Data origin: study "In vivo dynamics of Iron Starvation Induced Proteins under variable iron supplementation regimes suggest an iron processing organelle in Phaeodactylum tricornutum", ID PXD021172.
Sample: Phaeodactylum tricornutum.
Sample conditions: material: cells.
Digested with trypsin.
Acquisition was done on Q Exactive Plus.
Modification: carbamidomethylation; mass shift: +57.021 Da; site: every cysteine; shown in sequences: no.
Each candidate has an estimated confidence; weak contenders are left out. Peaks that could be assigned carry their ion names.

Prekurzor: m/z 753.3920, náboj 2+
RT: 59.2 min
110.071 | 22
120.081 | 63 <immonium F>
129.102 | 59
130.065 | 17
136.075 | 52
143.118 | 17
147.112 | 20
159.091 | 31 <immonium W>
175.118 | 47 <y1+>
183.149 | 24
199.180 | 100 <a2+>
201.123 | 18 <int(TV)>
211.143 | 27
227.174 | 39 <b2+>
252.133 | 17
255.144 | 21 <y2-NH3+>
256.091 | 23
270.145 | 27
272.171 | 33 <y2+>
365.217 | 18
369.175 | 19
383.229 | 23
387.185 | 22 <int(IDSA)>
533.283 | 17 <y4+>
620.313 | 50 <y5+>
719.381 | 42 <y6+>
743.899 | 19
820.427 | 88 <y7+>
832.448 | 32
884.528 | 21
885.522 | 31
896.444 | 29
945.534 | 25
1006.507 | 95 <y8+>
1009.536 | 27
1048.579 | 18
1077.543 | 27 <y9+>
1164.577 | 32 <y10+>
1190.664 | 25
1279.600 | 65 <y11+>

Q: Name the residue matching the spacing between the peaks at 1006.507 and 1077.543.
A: The gap equals 71.036 and corresponds to alanine (A), which has a residue mass of 71.037.

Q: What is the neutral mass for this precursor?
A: By the relation M = (m/z − 1.00728) × 2, M is 1504.769 Da.

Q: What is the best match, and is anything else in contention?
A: IIDSAWTVSFNPR
Conf.: near certain

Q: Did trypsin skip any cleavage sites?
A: Zero missed sites.

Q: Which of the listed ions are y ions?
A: y1, y2, y4, y5, y6, y7, y8, y9, y10 and y11.

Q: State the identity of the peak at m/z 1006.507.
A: m/z 1006.507 corresponds to y8+, i.e. the last 8 residues (WTVSFNPR), charge 1+.